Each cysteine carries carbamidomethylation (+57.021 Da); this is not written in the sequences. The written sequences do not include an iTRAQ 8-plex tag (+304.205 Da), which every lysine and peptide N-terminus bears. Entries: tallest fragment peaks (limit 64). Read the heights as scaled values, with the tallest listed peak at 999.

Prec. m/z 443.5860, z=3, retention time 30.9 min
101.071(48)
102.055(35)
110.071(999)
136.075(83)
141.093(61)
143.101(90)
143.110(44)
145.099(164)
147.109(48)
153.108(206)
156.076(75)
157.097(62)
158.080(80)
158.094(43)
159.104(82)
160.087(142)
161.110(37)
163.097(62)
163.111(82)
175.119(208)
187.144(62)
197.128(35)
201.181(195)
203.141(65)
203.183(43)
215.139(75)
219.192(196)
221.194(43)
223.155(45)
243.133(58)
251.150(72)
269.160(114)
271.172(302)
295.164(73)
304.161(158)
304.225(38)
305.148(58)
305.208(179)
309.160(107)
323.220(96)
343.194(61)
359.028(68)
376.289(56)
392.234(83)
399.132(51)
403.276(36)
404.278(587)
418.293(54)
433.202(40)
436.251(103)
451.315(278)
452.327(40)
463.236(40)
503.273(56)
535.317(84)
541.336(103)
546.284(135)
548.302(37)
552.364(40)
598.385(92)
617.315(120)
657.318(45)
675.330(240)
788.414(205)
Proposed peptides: {"VHLELEER": 0.99}
Elemental formula: C51[13C]7H97N16[15N]O18; Theoretical neutral mass: 1327.7403 Da; Mass error: -3.1 ppm; Organism: Penaeus vannamei; Neutral mass: 1327.736 Da
Peak labels:
101.071(48) (none)
102.055(35) (immonium E)
110.071(999) (immonium H)
136.075(83) (none)
141.093(61) (none)
143.101(90) (none)
143.110(44) (none)
145.099(164) (none)
147.109(48) (none)
153.108(206) (none)
156.076(75) (none)
157.097(62) (none)
158.080(80) (none)
158.094(43) (y1-17)
159.104(82) (none)
160.087(142) (none)
161.110(37) (none)
163.097(62) (none)
163.111(82) (none)
175.119(208) (y1)
187.144(62) (none)
197.128(35) (none)
201.181(195) (none)
203.141(65) (none)
203.183(43) (none)
215.139(75) (internal LE-28)
219.192(196) (none)
221.194(43) (none)
223.155(45) (internal HL-28)
243.133(58) (internal LE)
251.150(72) (internal HL)
269.160(114) (none)
271.172(302) (b2^2)
295.164(73) (none)
304.161(158) (y2)
304.225(38) (none)
305.148(58) (none)
305.208(179) (whole tag)
309.160(107) (y7^3)
323.220(96) (none)
343.194(61) (none)
359.028(68) (none)
376.289(56) (a1)
392.234(83) (b4^2)
399.132(51) (none)
403.276(36) (none)
404.278(587) (b1)
418.293(54) (none)
433.202(40) (y3)
436.251(103) (none)
451.315(278) (none)
452.327(40) (none)
463.236(40) (y7^2)
503.273(56) (none)
535.317(84) (none)
541.336(103) (b2)
546.284(135) (y4)
548.302(37) (none)
552.364(40) (none)
598.385(92) (none)
617.315(120) (none)
657.318(45) (y5-18)
675.330(240) (y5)
788.414(205) (y6)

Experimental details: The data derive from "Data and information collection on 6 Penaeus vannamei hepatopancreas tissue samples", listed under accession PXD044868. The sample was taken from Penaeus vannamei. Experimental condition: material: hepatopancreas; treatment: white spot syndrome virus infection; time: 12 h post infection. Digestion: trypsin. Spectra from Q Exactive HF.